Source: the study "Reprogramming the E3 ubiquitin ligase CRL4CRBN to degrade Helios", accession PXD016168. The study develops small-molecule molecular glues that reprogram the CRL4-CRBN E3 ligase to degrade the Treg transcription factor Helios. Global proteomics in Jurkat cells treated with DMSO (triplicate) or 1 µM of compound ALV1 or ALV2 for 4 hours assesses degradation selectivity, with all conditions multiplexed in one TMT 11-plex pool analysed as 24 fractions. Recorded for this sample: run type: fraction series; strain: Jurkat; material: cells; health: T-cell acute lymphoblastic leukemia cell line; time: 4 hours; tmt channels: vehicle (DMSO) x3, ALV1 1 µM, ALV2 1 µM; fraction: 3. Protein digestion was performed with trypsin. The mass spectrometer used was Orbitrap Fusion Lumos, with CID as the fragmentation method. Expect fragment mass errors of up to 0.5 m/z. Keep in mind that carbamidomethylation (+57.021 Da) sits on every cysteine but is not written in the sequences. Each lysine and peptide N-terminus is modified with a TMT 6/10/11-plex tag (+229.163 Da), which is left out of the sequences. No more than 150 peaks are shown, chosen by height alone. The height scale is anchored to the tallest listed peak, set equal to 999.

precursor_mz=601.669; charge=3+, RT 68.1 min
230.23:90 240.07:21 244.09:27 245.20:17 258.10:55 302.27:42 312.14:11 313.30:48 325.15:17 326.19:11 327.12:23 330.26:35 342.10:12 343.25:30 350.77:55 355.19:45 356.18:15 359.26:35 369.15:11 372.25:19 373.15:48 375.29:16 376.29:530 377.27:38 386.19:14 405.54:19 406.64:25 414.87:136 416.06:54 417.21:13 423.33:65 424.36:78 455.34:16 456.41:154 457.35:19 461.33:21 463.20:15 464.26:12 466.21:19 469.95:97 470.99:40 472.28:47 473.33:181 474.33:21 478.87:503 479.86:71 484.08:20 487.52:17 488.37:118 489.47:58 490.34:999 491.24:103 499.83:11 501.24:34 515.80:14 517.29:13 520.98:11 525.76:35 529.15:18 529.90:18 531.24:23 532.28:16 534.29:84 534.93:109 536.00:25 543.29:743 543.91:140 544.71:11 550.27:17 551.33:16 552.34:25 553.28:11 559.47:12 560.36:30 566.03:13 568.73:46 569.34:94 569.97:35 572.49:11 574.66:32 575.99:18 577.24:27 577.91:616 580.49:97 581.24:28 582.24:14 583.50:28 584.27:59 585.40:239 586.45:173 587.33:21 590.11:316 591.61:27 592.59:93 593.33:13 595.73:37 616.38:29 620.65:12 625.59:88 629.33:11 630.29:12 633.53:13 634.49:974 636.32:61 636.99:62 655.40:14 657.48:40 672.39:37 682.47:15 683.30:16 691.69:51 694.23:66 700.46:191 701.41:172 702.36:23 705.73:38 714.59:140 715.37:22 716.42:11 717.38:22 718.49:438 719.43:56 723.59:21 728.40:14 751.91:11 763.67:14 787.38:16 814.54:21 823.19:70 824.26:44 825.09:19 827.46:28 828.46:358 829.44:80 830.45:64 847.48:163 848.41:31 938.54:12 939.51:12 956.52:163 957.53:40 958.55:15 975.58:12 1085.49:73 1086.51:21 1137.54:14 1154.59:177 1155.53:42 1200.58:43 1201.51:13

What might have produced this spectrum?
IIEDQQES[Formyl]LNK (90%)

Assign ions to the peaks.
376.29 -> y1, 490.34 -> y2, 718.49 -> y4, 847.48 -> y5, 424.36 -> y5^2, 488.37 -> y6^2, 552.34 -> y7^2, 343.25 -> b1, 456.41 -> b2, 585.40 -> b3, 700.46 -> b4, 828.46 -> b5, 414.87 -> b5^2, 956.52 -> b6, 478.87 -> b6^2, 1085.49 -> b7, 543.29 -> b7^2, 1200.58 -> b8, 714.59 -> b10^2, 359.26 -> y1-NH3, 472.28 -> y2-H2O, 473.33 -> y2-NH3, 469.95 -> b6-H2O^2, 534.29 -> b7-H2O^2, 377.27 -> y1 13C, 457.35 -> b2 13C, 474.33 -> y2-NH3 13C, 491.24 -> y2 13C, 719.43 -> y4 13C, 829.44 -> b5 13C, 848.41 -> y5 13C, 1086.51 -> b7 13C, 1201.51 -> b8 13C

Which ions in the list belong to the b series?
b1, b2, b3, b4, b5, b6, b7, b8 and b10.